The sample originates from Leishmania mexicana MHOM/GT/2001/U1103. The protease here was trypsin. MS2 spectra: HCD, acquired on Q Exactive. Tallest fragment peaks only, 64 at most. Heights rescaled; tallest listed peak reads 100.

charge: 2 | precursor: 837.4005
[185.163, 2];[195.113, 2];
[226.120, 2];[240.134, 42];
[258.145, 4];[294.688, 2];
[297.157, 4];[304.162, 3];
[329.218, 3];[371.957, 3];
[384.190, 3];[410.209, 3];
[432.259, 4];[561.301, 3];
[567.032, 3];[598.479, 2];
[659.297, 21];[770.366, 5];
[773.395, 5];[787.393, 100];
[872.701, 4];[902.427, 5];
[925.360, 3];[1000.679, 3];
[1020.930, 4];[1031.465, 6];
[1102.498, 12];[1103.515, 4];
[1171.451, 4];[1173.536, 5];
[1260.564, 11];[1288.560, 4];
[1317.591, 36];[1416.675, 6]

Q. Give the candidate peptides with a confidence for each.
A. {"GTVVGSAAEDPEEERK": 0.99}

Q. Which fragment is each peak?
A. {"240.134": "b(3)-H2O", "258.145": "b(3)", "432.259": "y(3)", "561.301": "y(4)", "659.297": "y(12)++", "770.366": "y(6)-NH3", "787.393": "y(6)", "902.427": "y(7)", "1031.465": "y(8)", "1102.498": "y(9)", "1173.536": "y(10)", "1260.564": "y(11)", "1317.591": "y(12)", "1416.675": "y(13)"}

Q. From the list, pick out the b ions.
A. b3.

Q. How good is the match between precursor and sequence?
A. Error in ppm: -2.4 (calculated m/z 837.4025).

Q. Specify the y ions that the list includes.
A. y3, y4, y6, y7, y8, y9, y10, y11, y12 and y13.